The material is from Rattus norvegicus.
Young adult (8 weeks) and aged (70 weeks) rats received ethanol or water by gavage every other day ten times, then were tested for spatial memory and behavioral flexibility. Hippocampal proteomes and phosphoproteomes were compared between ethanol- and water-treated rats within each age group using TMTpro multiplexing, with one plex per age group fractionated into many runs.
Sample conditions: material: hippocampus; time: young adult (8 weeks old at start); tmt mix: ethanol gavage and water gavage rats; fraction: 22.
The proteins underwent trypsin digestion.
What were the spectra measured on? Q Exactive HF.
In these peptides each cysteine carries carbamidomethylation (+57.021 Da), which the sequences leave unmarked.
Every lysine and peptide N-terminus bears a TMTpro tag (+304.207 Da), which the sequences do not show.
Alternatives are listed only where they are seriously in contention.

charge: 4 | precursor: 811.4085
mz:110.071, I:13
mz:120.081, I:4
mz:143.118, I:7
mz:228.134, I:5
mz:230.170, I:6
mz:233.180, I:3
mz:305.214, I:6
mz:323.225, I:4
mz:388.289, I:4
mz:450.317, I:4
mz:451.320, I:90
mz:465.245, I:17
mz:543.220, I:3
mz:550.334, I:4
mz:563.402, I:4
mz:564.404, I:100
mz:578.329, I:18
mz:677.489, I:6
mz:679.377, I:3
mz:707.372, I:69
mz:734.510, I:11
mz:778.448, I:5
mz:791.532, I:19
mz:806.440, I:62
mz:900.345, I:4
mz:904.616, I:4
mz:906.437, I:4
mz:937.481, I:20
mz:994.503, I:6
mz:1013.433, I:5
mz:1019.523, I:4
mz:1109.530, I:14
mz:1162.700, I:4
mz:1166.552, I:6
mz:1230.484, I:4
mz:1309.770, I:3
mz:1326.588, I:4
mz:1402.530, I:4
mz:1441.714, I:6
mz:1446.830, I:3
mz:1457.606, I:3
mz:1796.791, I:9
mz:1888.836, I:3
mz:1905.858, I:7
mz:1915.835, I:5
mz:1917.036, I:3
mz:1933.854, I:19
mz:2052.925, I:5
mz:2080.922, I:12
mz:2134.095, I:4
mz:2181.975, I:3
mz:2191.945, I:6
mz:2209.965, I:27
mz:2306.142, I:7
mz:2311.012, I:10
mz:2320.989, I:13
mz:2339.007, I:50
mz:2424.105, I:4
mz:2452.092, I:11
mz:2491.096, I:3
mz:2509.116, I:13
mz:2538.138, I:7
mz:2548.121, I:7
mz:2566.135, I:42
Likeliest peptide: CIEVMGDGCLNNEHFEELGGILK (99%)
Formula: C127[13C]14H226N32[15N]4O44S3
Monoisotopic mass: 3241.6067 Da
Precursor error: -0.6 ppm
Intensity explained: 92%
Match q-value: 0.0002
Protein match: Importin 5 (Ipo5, A0ABK0LAL4)
Taxon: Rattus norvegicus
Precursor neutral mass: 3241.605 Da
Annotated peaks:
110.071,immonium H
120.081,immonium F
228.134,LN internal
305.214,whole tag
451.320,y1
465.245,b1
543.220,EHFE internal
550.334,a2
564.404,y2
578.329,b2
677.489,y3
679.377,a3
707.372,b3
734.510,y4
778.448,a4
791.532,y5
806.440,b4
904.616,y6
937.481,b5
994.503,b6
1109.530,b7
1162.700,y8
1166.552,b8
1309.770,y9
1326.588,b9
1446.830,y10
1796.791,b13
1905.858,a14
1915.835,b14-H2O
1917.036,y14
1933.854,b14
2052.925,a15
2080.922,b15
2134.095,y16
2181.975,a16
2191.945,b16-H2O
2209.965,b16
2306.142,y18
2311.012,a17
2320.989,b17-H2O
2339.007,b17
2424.105,a18
2452.092,b18
2491.096,b19-H2O
2509.116,b19
2538.138,a20
2548.121,b20-H2O
2566.135,b20